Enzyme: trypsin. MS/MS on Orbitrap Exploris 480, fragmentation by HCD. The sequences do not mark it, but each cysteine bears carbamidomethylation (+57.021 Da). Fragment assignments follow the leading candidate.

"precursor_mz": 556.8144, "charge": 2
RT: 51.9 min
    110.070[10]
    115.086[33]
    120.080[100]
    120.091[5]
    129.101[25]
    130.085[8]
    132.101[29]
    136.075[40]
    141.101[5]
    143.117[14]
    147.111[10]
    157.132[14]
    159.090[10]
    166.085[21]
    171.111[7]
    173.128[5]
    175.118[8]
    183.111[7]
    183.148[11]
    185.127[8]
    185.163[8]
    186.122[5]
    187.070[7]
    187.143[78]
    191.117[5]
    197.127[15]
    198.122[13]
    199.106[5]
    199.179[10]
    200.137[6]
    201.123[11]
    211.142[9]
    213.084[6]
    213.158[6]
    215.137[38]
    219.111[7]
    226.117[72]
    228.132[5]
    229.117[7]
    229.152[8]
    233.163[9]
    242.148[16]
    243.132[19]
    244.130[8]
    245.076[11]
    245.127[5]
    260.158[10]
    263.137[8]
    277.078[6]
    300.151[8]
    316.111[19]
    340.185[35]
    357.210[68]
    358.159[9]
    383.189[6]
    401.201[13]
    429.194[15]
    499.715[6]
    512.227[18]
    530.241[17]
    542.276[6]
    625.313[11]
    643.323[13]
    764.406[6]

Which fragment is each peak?
y1 at 132.101, y2 at 260.158, y3 at 357.210, b2 at 215.137, b4 at 401.201, b5 at 530.241, b6 at 643.323, y2-H2O at 242.148, y2-NH3 at 243.132, y3-NH3 at 340.185, b2-H2O at 197.127, b4-H2O at 383.189, b5-H2O at 512.227, b6-H2O at 625.313, a2 at 187.143, int(LAD) at 300.151, int(ADE) at 316.111, int(DEI) at 358.159, int(LADE) at 429.194

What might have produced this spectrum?
1. TLADEILPQL | secure, 99%

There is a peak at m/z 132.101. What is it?
The peak at m/z 132.101 belongs to y1, i.e. the last residue (L), charge 1+.

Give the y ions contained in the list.
y1, y2 and y3.

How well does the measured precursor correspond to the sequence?
Using the theoretical m/z of 556.8135, one obtains an error of +1.6 ppm.

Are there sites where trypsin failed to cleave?
Zero.